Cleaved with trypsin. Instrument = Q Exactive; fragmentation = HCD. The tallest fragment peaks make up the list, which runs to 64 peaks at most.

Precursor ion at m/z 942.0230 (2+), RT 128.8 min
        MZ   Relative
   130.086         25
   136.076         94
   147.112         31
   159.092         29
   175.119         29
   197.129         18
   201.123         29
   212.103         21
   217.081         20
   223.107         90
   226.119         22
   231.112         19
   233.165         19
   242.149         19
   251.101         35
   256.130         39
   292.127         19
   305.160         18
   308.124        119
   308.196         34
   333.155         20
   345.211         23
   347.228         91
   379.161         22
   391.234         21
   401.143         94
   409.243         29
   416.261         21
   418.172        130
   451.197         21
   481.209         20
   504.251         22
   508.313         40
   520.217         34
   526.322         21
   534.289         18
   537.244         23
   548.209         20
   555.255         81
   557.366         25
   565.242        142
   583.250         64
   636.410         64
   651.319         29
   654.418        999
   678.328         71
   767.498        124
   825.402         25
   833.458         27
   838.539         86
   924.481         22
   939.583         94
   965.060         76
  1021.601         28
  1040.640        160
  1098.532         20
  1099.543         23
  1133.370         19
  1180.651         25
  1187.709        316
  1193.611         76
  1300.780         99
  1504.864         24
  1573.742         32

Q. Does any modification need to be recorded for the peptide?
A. No reportable modification.

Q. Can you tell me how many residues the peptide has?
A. Length: 18 residues.

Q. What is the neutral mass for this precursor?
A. It comes to 1882.031 Da, via (m/z − 1.00728) × 2.

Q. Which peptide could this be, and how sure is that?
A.
1. SYGAGFIFTTALPPITVK: 0.99

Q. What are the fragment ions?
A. 147.11 = y(1), 347.23 = y(3), 557.37 = y(5), 654.42 = y(6), 767.50 = y(7), 838.54 = y(8), 939.58 = y(9), 1040.64 = y(10), 1187.71 = y(11), 1300.78 = y(12), 1504.86 = y(14), 251.10 = b(2), 308.12 = b(3), 379.16 = b(4), 583.25 = b(6), 130.09 = y(1)-17, 636.41 = y(6)-18, 418.17 = b(5)-18, 565.24 = b(6)-18, 678.33 = b(7)-18, 825.40 = b(8)-18, 1098.53 = b(11)-18, 223.11 = a(2), 555.26 = a(6), 201.12 = int. TV, 292.13 = int. YGA, 308.20 = int. LPP, 333.16 = int. GAGF, 409.24 = int. PPIT, 508.31 = int. PPITV, 136.08 = Y immonium, 1099.54 = b(11)-18 13C